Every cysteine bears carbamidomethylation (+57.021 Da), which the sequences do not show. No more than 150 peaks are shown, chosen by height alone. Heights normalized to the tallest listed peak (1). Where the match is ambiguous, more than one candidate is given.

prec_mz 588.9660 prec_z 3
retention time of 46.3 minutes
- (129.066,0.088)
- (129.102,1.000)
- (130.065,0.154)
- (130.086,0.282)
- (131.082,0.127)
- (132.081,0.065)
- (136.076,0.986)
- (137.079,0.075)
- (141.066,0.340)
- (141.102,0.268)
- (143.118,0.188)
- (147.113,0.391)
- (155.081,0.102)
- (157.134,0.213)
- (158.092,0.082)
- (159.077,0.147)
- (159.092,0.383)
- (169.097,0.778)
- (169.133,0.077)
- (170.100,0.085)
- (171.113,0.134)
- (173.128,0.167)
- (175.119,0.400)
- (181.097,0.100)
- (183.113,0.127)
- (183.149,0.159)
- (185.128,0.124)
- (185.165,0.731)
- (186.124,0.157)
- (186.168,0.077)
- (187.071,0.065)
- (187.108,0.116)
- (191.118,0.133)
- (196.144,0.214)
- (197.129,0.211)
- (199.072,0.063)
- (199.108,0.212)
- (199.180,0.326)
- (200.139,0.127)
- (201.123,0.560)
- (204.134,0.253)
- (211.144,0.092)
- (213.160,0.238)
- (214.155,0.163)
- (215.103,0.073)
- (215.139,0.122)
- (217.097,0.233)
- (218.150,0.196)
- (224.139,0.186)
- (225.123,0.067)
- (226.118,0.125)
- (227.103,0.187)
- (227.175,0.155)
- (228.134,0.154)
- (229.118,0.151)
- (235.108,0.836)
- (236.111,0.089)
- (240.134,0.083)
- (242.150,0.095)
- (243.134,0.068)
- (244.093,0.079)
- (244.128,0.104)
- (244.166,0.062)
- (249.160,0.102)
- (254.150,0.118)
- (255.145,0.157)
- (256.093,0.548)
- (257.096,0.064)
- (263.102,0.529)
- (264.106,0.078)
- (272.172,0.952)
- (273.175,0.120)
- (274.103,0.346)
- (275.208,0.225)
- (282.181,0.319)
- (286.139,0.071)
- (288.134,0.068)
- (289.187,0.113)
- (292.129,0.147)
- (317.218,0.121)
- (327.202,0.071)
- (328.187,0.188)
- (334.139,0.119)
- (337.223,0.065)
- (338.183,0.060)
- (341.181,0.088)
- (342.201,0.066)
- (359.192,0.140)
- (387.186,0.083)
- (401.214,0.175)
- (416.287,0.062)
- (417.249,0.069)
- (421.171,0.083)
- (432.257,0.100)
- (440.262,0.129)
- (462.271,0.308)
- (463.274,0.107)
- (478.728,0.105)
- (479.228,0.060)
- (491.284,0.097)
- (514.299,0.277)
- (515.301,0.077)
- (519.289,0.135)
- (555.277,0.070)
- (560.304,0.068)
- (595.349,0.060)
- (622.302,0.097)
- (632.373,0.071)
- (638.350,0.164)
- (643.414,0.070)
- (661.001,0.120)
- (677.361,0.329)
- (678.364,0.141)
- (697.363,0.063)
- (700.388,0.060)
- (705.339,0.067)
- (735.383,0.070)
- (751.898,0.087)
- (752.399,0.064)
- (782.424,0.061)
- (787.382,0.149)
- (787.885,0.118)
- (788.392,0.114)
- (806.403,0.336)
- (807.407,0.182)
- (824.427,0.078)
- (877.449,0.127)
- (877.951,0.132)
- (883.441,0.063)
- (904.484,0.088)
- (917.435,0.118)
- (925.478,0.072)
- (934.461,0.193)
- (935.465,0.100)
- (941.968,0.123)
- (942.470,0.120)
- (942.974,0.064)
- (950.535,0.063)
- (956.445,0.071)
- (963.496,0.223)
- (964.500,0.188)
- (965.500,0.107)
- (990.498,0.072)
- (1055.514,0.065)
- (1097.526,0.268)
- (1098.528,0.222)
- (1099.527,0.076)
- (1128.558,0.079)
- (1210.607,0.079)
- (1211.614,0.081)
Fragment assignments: 175.119 y_1 +R | 272.172 y_2 +P | 401.214 y_3 +E | 514.299 y_4 +I | 677.361 y_5 +Y | 806.403 y_6 +E | 934.461 y_7 +Q | 1097.526 y_8 +Y | 1210.607 y_9 +I | 159.077 b_2 +GT | 274.103 b_3 +D | 387.186 b_4 +I | 555.277 b_6 +PA | 158.092 y_1-NH3 | 255.145 y_2-NH3 | 917.435 y_7-NH3 | 141.066 b_2-H2O | 256.093 b_3-H2O | 131.082 a_2 | 359.192 a_4 | 282.181 int. IPA | 421.171 int. YQE | 136.076 Y immonium | 137.079 Y immonium isotope | 257.096 b_3-H2O isotope | 273.175 y_2 isotope | 515.301 y_4 isotope | 678.364 y_5 isotope | 807.407 y_6 isotope | 935.465 y_7 isotope | 1098.528 y_8 isotope | 1099.527 y_8 2nd isotope | 1211.614 y_9 isotope
Proposed peptide: GTDIPAIYQEYIEPR - 99%
Modified residues: none
Molecular formula: C80H121N19O26
Monoisotopic mass: 1763.8730 Da
Backbone bonds with an ion: 12 of 14
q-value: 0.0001
Protein match: Na(+)-translocating NADH-quinone reductase subunit C (nqrC, B6EIC5)
Organism: Aliivibrio salmonicida
Residues the ladder does not order: G1-T2, P5-A6
Probably mixed in: FDLPEFERPEAVTWFTDKK/4 at m/z 589.55, with 147.113 y_1 | 263.102 b_2 | 275.208 y_2 | 491.284 y_4 | 638.350 y_5 | 824.427 y_6 | 925.478 y_7

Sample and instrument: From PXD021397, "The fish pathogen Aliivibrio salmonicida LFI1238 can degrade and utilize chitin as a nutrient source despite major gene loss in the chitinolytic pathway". Organism of origin: Aliivibrio salmonicida LFI1238. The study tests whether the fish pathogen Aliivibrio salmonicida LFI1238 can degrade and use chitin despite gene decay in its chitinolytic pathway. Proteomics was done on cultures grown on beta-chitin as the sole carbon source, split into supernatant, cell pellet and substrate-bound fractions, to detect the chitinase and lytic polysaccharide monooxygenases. Conditions of this sample: strain: LFI1238; medium: minimal medium with 1% beta-chitin as sole carbon source; time: mid-exponential phase. Digestion protease: trypsin. Which instrument and fragmentation? Q Exactive and HCD.